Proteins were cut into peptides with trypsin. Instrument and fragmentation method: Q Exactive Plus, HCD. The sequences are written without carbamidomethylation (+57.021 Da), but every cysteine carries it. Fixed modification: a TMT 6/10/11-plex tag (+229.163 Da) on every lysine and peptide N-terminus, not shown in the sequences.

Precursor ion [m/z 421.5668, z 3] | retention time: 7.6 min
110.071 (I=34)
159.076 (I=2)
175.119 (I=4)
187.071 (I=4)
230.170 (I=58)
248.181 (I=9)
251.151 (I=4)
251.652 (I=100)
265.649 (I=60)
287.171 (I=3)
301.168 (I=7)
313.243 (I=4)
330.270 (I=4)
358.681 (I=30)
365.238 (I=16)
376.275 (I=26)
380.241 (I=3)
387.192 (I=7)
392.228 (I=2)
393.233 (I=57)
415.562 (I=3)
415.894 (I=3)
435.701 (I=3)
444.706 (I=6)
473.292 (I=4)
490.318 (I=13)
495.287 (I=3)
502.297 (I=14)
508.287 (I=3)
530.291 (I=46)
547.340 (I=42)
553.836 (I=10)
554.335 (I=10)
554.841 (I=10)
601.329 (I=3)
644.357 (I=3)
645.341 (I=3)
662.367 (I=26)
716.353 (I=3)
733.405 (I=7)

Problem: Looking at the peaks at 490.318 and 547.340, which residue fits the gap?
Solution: The gap is 57.022, which matches glycine (G), residue mass 57.021.

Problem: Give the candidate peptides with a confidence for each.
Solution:
1) YHAN(+0.98)GNK	0.99

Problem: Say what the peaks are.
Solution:
265.649	b2++
230.170	whole tag
393.233	b1
530.291	b2
547.340	y3
110.071	imm H
358.681	b4++
376.275	y1
662.367	y4
365.238	a1
502.297	a2
490.318	y2
301.168	b3++
387.192	b5++
733.405	y5
473.292	y2-NH3
187.071	int. AN(+0.98)
716.353	b4
435.701	b6-NH3++
415.894	parent-NH3+++
415.562	parent-H2O+++
601.329	b3
644.357	y4-H2O
645.341	y4-NH3
159.076	int. AN(+0.98)-CO

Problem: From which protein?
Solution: Major facilitator superfamily (MFS) profile domain-containing protein (CTHT_0057310, G0SCI1, Chaetomium thermophilum), residues 239 to 245.

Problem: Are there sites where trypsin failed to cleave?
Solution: Zero missed sites.

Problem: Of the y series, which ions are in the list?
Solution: y1, y2, y3, y4 and y5.

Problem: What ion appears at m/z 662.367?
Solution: The ion y4 gives the peak at m/z 662.367; it corresponds to the last 4 residues (NGNK), charge 1+.